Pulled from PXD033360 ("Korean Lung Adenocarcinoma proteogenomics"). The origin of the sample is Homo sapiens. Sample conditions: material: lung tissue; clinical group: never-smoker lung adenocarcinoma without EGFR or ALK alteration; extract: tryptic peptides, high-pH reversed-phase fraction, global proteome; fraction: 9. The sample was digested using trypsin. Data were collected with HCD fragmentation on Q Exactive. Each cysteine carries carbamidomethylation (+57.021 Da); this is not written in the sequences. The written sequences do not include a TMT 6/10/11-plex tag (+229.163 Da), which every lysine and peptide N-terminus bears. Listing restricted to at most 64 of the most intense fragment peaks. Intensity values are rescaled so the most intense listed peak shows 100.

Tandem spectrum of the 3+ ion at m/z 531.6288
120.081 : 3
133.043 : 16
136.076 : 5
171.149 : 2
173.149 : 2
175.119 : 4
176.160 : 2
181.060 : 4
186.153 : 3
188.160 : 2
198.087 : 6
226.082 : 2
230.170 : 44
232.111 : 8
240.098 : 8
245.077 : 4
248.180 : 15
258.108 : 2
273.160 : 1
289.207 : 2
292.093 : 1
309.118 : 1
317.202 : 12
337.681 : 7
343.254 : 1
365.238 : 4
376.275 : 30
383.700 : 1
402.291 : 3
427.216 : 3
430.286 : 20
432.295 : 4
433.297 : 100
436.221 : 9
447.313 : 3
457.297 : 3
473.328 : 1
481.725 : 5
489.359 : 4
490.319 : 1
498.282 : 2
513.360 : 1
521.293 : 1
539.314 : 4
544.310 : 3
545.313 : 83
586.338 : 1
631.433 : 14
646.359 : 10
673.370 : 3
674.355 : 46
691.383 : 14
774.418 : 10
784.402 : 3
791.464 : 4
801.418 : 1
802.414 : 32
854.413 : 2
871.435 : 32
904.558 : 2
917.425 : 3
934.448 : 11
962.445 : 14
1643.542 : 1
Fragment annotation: y1 +K 376.275 | y2 +G 433.297 | y4 +VV 631.433 | y5 +C 791.464 | b1 +S 317.202 | b2 +L 430.286 | b3 +D 545.313 | b4 +E 674.355 | b5 +Q 802.414 | b6 +C 962.445 | b5-H2O 784.402 | a1 289.207 | a2 402.291 | a4 646.359 | a5 774.418 | a6 934.448 | internal EQ-H2O 240.098 | internal DE 245.077 | internal EQ 258.108 | Imm-C(cam) 133.043 | tag ion 230.170
Call: SLDEQCVVGK
Probability correct: 99%
PTMs: only the fixed ones
Elemental formula: C62[13C]8H119N15[15N]2O22S
Mass error: +0.0 ppm
Explained intensity: 72%
Backbone bonds with an ion: 8 of 9
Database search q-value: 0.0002
Order not fixed by the main ion series: none